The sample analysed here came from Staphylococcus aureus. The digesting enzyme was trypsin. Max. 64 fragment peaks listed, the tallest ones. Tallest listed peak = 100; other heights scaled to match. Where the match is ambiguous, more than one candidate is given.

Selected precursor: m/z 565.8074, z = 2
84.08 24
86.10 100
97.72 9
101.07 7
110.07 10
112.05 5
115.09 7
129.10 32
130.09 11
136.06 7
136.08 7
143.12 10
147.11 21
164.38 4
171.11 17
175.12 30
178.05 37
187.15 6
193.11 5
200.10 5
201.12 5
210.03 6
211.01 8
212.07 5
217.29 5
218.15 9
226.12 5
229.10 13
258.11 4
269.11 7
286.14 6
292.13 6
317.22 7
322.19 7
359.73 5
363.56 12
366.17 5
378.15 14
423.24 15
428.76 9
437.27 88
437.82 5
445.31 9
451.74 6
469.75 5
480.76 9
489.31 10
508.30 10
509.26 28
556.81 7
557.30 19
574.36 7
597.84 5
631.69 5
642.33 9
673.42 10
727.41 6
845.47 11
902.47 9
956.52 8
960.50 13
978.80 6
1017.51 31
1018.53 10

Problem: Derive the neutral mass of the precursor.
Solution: 1129.600 Da = 2 × (m/z − 1.00728).

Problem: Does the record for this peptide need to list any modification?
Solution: Nope.

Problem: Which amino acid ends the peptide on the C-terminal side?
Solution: Residue: lysine (K).

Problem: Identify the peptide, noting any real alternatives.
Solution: IGDGDVEKVAK [near certain]

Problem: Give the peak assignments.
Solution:
- 86.10: immonium L/I
- 129.10: y(1)-H2O
- 1017.51: y(10)
- 509.26: y(10)^2
- 84.08: immonium K-NH3
- 147.11: y(1)
- 171.11: b(2)
- 423.24: y(8)^2
- 960.50: y(9)
- 845.47: y(8)
- 130.09: y(1)-NH3
- 143.12: a(2)
- 673.42: y(6)
- 218.15: y(2)
- 480.76: y(9)^2
- 445.31: y(4)
- 574.36: y(5)
- 317.22: y(3)
- 286.14: b(3)
- 201.12: y(2)-NH3